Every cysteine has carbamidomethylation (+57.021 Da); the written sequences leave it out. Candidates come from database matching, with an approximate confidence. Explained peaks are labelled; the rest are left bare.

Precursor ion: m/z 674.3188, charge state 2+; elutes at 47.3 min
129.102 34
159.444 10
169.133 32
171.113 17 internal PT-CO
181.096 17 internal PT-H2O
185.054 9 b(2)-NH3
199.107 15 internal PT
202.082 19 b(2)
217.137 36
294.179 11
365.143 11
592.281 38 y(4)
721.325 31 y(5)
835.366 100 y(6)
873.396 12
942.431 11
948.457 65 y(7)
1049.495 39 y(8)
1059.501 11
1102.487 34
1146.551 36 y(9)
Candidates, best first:
1. SNPTLNEYH(ox)TR, 70%
2. none of these, 30%

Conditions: The digesting enzyme was trypsin. The measurements were made on Q Exactive Plus.